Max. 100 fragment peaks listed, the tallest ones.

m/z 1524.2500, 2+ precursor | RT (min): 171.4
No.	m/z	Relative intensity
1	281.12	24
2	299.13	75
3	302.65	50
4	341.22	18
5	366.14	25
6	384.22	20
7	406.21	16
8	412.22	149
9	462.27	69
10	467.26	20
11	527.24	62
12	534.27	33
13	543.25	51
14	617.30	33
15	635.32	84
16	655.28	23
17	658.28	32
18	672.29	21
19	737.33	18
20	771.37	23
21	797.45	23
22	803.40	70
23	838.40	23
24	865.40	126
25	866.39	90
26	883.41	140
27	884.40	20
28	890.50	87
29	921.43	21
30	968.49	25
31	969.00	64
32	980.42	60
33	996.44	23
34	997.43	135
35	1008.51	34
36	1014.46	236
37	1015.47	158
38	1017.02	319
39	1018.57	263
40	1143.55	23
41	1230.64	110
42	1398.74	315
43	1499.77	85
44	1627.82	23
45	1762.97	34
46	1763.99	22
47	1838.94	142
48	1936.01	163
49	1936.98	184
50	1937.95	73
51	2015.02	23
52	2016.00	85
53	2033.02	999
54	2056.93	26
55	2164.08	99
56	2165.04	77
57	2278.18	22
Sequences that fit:
#1 ENLDPSNLMPPPNQTPAPDQPFALSTVR selected as M+1: 0.90
Matched intensity: 76%
Source protein: Holocytochrome c-type synthase (HCCS, P53701)
Residues: 77-104
Taxon: Homo sapiens
Measured neutral mass: 3046.485 Da (M+1 peak)
Stretches of unproven order: E1-L8, P12-N13, P16-A17, P18-D19, P21-L24, S25-R28
Interpreted peaks: [(462.27, "y_4"), (890.50, "y_8"), (1018.57, "y_9"), (1230.64, "y_11"), (1398.74, "y_13"), (1499.77, "y_14"), (1627.82, "y_15"), (1838.94, "y_17"), (1936.01, "y_18"), (968.49, "y_18++"), (2033.02, "y_19"), (1017.02, "y_19++"), (2164.08, "y_20"), (883.41, "b_8"), (1014.46, "b_9"), (2015.02, "y_19-H2O"), (2016.00, "y_19-NH3"), (1008.51, "y_19-NH3++"), (865.40, "b_8-H2O"), (866.39, "b_8-NH3"), (996.44, "b_9-H2O"), (997.43, "b_9-NH3"), (281.12, "PSN-H2O internal"), (299.13, "PSN internal"), (412.22, "PSNL internal"), (534.27, "PPPNQ internal"), (543.25, "PSNLM internal"), (635.32, "PPPNQT internal")]

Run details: organism=Homo sapiens. The sample: strain: OVISE; material: cultured cells; genotype: ARID1A mutant with tet-inducible wild-type ARID1A; treatment: vehicle (DMSO); time: 96 h; medium: RPMI 1640 with 10% fetal calf serum. Digestion: trypsin. Dissociation method: HCD.